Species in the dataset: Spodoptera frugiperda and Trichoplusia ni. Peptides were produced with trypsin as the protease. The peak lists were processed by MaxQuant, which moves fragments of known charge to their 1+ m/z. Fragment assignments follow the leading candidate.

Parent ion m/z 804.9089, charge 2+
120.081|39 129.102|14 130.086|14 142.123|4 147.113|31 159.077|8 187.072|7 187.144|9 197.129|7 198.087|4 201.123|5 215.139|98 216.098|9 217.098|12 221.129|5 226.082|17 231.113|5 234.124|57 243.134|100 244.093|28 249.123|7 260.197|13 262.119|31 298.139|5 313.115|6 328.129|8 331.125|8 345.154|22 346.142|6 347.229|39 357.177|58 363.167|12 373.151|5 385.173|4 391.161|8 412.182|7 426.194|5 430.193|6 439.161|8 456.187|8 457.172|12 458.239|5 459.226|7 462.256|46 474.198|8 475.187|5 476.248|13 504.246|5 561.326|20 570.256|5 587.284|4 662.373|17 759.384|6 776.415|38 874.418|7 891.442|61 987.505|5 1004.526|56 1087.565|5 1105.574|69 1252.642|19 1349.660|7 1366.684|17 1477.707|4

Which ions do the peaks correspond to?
{"147.11": "y1", "260.20": "y2", "347.23": "y3", "462.26": "y4", "561.33": "y5", "662.37": "y6", "776.42": "y7", "891.44": "y8", "1004.53": "y9", "1105.57": "y10", "1252.64": "y11", "1366.68": "y12", "243.13": "b2", "357.18": "b3", "504.25": "b4", "129.10": "y1-H2O", "130.09": "y1-NH3", "759.38": "y7-NH3", "874.42": "y8-NH3", "987.51": "y9-NH3", "1087.57": "y10-H2O", "1349.66": "y12-NH3", "1477.71": "y13-H2O", "587.28": "b5-H2O", "215.14": "a2", "476.25": "a4", "198.09": "int NT-H2O", "201.12": "int TV", "216.10": "int NT", "221.13": "int FT-CO", "226.08": "int EN-H2O", "231.11": "int FT-H2O", "234.12": "int NF-CO", "244.09": "int EN", "249.12": "int FT", "262.12": "int NF", "313.12": "int DNT-H2O", "331.13": "int DNT", "345.15": "int NFT-H2O", "363.17": "int NFT", "373.15": "int ENF-H2O", "391.16": "int ENF", "430.19": "int DNTV", "120.08": "imm F"}

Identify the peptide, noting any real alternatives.
1. IENFTLDNTVDSLK | 0.99

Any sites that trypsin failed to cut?
Missed sites: 0.

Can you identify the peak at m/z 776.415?
At m/z 776.415: y7, corresponding to the last 7 residues (NTVDSLK), charge 1+.

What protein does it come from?
Ubiquitin-like protein 7 isoform X1 (LOC118274048, A0A9R0DC52, Spodoptera frugiperda), residues 23 to 36.

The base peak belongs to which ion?
That peak, m/z 243.134, is b2: the first 2 residues (IE), charge 1+.